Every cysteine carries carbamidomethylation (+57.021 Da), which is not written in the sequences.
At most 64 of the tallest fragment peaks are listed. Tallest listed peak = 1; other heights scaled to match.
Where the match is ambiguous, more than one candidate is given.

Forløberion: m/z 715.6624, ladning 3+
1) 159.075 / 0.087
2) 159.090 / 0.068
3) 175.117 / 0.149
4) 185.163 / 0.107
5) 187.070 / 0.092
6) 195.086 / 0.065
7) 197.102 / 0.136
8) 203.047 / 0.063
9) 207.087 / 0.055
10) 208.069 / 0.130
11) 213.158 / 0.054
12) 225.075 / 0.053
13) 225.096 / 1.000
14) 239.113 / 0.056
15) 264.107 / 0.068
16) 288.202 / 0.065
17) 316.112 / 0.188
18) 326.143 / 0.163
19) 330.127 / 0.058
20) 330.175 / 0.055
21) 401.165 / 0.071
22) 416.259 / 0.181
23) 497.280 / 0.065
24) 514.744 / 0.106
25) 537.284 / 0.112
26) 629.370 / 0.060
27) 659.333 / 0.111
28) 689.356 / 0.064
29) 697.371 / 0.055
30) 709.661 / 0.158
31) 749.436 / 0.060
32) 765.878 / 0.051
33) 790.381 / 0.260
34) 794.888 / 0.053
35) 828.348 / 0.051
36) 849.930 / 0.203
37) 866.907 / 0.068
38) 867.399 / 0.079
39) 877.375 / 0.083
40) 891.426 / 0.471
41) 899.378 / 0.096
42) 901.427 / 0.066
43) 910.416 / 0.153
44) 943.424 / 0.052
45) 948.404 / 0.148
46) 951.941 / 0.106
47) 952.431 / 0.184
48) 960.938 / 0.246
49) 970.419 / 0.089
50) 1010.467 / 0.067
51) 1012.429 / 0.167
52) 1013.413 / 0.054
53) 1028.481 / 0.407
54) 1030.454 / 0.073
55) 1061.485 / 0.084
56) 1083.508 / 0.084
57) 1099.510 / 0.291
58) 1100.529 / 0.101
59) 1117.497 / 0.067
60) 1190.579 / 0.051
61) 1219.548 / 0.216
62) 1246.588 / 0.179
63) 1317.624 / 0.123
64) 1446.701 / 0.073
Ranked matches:
1) SHTSGSAAEAFAHTMQDLQR (very strong, 99%)
Modified residues: none | Molecular formula: C88H137N29O32S | Precursor mass error: -2.4 ppm | Explained intensity: 61% | Cleavages seen: 12 of 19 | From protein: Retinol-binding protein 3 (RBP3, P10745) | Position in protein: 845-864 | Species: Homo sapiens | Observed mass: 2143.965 Da | Order not shown by the fragments: S1-H2, G5-E9, Q16-D17, L18-Q19
Identified fragments: y1 +R = 175.12 | y3 +LQ = 416.26 | y5 +QD = 659.33 | y5++ = 330.18 | y6 +M = 790.38 | y7 +T = 891.43 | y8 +H = 1028.48 | y8++ = 514.74 | y9 +A = 1099.51 | y10 +F = 1246.59 | y11 +A = 1317.62 | y16++ = 866.91 | y17++ +S = 910.42 | y18++ +T = 960.94 | b2 +SH = 225.10 | b3 +T = 326.14 | b9 = 828.35 | b10 +A = 899.38 | b12 +FA = 1117.50 | y8-H2O = 1010.47 | y18-H2O++ = 951.94 | y18-NH3++ = 952.43 | b2-H2O = 207.09 | a2 = 197.10 | precursor-H2O+++ = 709.66 | int(SA) = 159.08 | int(HT) = 239.11

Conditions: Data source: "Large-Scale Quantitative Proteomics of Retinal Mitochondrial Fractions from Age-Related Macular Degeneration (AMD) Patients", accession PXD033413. The sample is from Homo sapiens. The sample: material: retinal pigment epithelium, organelle-enriched fraction; clinical group: early AMD (Minnesota Grading System stage 2). Protease for the digest: trypsin. Note that the instrument was Orbitrap Fusion Lumos.